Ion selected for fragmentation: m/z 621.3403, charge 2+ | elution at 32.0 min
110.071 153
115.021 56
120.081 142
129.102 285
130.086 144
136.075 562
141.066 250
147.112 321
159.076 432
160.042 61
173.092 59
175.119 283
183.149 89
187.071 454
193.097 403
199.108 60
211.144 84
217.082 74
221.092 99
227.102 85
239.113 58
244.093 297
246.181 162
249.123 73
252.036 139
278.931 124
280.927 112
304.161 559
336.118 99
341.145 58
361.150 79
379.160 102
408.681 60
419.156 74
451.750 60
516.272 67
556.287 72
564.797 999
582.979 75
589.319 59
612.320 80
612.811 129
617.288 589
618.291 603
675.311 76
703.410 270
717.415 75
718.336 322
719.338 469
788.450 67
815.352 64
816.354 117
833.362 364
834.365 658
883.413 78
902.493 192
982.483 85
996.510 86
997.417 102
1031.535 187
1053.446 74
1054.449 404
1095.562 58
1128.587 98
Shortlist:
1. LPENAKVDEVK (99%)
Bonds covered: 8 of 10
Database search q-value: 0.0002
From protein: (rape) hypothetical protein (DARMORV10_A06P20970.1, A0A816SWR0)
Position in protein: 118-128
Order not shown by the fragments: V7-E9
Explained peaks: 129.102 (y1-H2O) | 130.086 (y1-NH3) | 147.112 (y1) | 183.149 (a2) | 211.144 (b2) | 246.181 (y2) | 341.145 (internal PEN) | 451.750 (y8^2+) | 516.272 (y9^2+) | 556.287 (y10-NH3^2+) | 564.797 (y10^2+) | 589.319 (y5) | 717.415 (y6) | 788.450 (y7) | 902.493 (y8) | 1031.535 (y9) | 1095.562 (b10) | 1128.587 (y10)

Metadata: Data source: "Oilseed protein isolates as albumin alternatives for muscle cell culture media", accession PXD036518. The protease here was trypsin. MS instrument: Orbitrap Exploris 480 | fragmentation: HCD.